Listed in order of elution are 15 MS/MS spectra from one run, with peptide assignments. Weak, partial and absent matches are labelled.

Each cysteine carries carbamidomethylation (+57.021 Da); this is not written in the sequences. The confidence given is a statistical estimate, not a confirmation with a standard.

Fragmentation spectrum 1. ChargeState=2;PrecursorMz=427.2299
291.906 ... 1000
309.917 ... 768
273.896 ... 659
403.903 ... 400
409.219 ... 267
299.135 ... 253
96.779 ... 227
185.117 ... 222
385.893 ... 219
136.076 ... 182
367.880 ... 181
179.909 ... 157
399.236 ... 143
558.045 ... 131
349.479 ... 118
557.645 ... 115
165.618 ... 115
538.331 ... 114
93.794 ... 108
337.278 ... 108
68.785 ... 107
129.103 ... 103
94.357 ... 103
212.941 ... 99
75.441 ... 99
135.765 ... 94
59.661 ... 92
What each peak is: none
Putative peptide: KFTQSSR
Estimated confidence: 0.45

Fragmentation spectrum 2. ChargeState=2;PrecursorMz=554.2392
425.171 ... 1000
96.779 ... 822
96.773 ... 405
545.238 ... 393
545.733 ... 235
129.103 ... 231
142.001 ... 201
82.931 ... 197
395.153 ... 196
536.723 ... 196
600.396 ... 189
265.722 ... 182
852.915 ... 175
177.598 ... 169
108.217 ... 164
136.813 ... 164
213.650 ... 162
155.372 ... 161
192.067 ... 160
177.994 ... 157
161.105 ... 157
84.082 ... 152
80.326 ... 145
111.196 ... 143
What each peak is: none
Putative peptide: no reliable match

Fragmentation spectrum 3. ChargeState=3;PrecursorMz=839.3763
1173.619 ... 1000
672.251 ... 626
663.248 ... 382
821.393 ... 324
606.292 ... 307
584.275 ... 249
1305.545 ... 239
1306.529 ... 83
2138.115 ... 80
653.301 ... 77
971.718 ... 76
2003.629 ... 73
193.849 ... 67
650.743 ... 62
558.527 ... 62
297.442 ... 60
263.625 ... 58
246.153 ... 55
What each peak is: none
Putative peptide: no reliable match

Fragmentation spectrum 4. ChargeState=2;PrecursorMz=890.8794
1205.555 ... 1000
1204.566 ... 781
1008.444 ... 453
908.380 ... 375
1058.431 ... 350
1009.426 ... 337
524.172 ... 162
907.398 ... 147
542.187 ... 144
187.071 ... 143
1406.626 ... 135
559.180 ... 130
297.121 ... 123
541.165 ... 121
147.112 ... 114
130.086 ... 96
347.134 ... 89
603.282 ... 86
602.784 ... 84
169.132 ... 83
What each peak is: none
Putative peptide: not identified

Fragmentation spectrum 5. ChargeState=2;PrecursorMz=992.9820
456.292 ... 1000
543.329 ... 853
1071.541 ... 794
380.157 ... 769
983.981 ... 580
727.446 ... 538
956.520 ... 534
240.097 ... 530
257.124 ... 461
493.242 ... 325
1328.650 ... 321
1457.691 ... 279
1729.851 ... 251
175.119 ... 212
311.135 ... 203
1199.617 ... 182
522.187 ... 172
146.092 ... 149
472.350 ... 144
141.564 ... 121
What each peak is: none
Putative peptide: unidentified

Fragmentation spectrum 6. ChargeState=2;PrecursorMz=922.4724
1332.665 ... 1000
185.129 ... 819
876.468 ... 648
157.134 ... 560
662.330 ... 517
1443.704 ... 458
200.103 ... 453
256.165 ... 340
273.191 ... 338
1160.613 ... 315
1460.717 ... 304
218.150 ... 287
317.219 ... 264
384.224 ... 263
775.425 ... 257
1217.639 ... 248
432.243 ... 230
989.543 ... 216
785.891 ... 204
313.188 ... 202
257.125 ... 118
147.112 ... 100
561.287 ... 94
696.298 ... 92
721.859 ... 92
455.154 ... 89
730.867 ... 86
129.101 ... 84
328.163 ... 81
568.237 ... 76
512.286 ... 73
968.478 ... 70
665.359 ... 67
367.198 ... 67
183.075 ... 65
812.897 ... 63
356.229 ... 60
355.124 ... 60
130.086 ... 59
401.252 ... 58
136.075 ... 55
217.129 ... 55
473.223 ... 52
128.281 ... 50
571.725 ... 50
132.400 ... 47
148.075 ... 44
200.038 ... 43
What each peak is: none
Putative peptide: none found

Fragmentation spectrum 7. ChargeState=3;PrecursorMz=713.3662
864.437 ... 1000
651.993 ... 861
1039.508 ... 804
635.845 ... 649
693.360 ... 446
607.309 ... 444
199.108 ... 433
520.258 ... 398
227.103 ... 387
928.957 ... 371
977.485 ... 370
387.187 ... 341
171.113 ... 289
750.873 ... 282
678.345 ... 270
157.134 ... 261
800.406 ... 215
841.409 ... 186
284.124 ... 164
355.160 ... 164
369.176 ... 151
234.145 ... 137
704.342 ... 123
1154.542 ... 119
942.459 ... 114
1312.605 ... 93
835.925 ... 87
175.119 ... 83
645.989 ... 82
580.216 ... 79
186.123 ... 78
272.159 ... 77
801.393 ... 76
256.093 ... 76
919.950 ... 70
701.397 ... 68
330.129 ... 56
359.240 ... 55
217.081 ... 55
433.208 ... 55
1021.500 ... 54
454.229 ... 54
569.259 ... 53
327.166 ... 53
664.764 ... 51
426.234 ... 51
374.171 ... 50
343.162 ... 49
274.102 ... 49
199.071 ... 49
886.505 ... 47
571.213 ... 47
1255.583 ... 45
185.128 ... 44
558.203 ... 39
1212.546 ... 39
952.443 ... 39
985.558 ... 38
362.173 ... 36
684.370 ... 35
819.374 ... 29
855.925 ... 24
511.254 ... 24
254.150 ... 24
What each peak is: none
Putative peptide: unidentified
Some peaks fit a peptide that may have been co-isolated: IGTDPTYAPFESK, 2+, precursor 713.35. Ions: 171.113 = b2; 234.145 = y2; 272.159 = b3; 387.187 = b4; 607.309 = y5; 678.345 = y6; 841.409 = y7; 942.459 = y8; 1039.508 = y9; 1154.542 = y10; 1255.583 = y11; 1312.605 = y12

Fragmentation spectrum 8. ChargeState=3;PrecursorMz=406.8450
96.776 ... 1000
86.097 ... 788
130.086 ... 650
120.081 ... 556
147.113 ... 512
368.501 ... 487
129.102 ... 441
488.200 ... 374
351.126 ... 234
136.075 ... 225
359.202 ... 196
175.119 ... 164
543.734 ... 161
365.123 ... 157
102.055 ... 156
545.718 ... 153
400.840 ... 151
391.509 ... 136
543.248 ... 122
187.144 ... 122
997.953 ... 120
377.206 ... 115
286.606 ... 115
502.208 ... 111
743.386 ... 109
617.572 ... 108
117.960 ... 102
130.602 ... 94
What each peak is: none
Putative peptide: no peptide assigned

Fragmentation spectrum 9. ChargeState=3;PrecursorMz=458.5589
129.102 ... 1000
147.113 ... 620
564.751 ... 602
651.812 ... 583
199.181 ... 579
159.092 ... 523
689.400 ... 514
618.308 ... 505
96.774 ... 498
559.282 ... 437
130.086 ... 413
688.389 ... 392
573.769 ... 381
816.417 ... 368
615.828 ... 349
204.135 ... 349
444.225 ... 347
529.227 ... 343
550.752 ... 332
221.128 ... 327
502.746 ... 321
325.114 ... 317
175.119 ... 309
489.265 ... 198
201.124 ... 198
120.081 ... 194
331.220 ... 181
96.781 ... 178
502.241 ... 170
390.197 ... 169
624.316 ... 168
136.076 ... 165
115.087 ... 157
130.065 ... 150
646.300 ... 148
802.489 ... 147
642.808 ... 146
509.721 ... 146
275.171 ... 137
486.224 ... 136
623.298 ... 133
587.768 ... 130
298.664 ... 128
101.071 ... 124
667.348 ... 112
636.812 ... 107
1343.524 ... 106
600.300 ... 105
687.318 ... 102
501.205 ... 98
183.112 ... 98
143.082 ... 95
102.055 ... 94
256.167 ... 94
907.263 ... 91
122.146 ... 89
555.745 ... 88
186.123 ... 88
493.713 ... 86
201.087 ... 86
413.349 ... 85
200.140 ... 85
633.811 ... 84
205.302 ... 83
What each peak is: none
Putative peptide: unknown

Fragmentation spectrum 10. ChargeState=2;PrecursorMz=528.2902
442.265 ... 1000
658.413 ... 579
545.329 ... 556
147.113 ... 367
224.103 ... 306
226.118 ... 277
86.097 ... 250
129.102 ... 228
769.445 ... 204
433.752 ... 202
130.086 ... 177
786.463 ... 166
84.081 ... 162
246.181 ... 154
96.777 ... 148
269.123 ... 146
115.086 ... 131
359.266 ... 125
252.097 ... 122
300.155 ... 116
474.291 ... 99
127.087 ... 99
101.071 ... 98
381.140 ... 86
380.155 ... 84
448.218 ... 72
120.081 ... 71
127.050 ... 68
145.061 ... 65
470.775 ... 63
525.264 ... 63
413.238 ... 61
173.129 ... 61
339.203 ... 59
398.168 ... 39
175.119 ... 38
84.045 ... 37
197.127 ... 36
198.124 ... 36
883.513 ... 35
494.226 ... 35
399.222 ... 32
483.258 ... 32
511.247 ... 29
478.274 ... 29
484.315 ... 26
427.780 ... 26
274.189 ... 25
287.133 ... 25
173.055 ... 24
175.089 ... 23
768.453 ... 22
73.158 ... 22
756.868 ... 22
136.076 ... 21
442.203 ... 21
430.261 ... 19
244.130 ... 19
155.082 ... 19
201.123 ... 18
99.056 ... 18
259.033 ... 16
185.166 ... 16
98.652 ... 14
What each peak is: none
Putative peptide: unknown

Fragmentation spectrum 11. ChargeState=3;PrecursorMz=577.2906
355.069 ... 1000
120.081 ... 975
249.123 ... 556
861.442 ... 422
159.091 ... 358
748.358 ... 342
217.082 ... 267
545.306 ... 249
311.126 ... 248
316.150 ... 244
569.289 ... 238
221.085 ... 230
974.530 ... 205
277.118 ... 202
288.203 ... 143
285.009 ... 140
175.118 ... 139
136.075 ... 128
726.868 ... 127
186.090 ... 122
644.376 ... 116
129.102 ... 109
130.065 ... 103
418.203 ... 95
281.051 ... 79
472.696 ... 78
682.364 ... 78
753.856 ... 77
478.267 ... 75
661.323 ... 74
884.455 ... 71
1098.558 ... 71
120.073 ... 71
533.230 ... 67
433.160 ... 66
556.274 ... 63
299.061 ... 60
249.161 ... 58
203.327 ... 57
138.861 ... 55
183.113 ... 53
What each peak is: none
Putative peptide: no peptide assigned

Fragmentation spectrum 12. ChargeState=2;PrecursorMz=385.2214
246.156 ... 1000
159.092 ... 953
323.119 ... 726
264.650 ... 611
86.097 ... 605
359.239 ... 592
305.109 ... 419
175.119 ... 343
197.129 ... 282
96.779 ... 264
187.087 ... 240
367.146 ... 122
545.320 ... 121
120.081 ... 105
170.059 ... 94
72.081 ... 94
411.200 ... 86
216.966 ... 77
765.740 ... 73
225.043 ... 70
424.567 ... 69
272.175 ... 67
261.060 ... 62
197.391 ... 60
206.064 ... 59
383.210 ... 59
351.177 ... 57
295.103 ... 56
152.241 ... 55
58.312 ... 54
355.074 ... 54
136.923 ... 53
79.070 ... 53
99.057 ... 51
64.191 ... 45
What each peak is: none
Putative peptide: no confident match

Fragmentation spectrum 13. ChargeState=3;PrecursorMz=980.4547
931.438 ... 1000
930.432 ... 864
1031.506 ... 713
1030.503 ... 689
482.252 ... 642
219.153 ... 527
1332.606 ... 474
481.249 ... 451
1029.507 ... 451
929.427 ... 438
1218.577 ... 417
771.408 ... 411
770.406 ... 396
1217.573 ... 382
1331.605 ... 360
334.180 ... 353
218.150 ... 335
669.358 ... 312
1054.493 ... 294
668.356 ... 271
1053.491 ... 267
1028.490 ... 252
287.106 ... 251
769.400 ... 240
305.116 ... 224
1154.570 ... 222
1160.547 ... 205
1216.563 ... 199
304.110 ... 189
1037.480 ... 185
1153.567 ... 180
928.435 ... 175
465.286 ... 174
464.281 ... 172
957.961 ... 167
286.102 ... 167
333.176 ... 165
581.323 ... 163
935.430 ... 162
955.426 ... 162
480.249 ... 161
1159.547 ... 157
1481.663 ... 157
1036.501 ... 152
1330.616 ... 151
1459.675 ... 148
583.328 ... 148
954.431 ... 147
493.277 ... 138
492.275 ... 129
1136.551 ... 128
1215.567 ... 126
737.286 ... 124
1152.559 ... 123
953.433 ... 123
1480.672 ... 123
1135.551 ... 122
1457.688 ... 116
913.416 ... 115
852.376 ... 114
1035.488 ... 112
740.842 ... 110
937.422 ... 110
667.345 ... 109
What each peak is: none
Putative peptide: no reliable match

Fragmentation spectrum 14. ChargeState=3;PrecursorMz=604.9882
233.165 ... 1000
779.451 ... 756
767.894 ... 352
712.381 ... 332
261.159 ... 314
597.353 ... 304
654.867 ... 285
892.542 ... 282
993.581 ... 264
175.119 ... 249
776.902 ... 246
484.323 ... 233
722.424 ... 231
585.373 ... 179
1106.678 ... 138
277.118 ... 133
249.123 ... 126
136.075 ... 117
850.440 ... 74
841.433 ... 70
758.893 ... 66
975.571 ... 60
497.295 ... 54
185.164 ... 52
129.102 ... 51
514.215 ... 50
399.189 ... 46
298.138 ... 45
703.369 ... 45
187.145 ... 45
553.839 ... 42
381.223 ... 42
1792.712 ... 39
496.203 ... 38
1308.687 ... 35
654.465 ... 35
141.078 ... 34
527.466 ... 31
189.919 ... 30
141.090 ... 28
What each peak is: none
Putative peptide: unassigned
Some peaks fit a peptide that may have been co-isolated: IFEDNSLTIGHTPLVR, 3+, precursor 604.66. Ions: 175.119 = y1; 261.159 = b2; 484.323 = y4; 585.373 = y5; 779.451 = y7; 892.542 = y8; 993.581 = y9

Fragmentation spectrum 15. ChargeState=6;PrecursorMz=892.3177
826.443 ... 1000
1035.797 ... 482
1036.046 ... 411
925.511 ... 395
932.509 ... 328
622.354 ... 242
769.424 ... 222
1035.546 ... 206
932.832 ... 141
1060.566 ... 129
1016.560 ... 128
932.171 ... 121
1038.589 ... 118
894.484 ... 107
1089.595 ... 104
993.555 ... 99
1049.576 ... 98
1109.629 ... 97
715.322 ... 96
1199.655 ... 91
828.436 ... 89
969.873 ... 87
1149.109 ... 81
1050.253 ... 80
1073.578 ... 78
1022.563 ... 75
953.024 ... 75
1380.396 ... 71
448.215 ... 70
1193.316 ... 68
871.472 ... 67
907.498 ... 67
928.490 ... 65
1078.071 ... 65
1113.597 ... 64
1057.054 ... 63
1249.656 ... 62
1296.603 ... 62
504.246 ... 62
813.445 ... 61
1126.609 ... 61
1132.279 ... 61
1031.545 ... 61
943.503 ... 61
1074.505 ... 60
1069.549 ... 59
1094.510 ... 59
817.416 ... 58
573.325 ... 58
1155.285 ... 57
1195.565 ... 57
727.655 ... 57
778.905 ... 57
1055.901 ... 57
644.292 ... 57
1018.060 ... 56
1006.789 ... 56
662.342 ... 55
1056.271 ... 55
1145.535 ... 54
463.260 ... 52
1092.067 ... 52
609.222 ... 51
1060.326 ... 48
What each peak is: none
Putative peptide: unassigned

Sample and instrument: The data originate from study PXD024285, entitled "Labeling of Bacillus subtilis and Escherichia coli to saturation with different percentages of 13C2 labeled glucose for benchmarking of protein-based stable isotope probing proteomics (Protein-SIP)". The study's record names Escherichia coli and Bacillus subtilis subsp. subtilis 6051-HGW. Recorded for this sample: strain: K12; material: cells; medium: M9 minimal medium with glucose; treatment: glucose-2-13C labeling; dose: 0% 13C2 glucose (natural abundance). Protease for the digest: trypsin. Instrument: Q Exactive Plus; fragmentation: HCD.